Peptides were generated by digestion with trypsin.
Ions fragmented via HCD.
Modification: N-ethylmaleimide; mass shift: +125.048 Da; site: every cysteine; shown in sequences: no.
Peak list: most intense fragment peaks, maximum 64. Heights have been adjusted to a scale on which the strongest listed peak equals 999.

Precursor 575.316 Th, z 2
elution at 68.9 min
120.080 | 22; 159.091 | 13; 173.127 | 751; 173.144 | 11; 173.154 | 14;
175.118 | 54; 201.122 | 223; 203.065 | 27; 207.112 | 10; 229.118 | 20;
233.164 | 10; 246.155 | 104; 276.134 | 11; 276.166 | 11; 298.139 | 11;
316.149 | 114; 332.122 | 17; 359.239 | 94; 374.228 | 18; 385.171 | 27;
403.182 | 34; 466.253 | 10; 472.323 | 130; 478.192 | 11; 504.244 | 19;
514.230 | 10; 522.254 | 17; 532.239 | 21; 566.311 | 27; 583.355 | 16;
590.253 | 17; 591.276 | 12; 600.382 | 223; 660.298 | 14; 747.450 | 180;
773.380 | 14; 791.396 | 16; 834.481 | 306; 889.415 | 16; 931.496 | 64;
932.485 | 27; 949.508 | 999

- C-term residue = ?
  The residue is arginine (R).

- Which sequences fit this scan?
  SLDSFQLLAR (confidence 0.99)

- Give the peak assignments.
    949.508 y8
  173.127 a2
  834.481 y7
  201.122 b2
  600.382 y5
  747.450 y6
  472.323 y4
  316.149 b3
  246.155 y2
  359.239 y3
  931.496 y8-H2O
  175.118 y1
  403.182 b4
  385.171 b4-H2O
  566.311 prec-H2O(2+)
  203.065 internal-DS
  932.485 y8-NH3
  120.080 immonium F
  532.239 b5-H2O
  229.118 internal-LD
  374.228 y6(2+)
  791.396 b7
  583.355 y5-NH3
  773.380 b7-H2O
  660.298 b6-H2O
  276.134 internal-FQ
  478.192 internal-DSFQ
  298.139 b3-H2O
  466.253 y8-H2O(2+)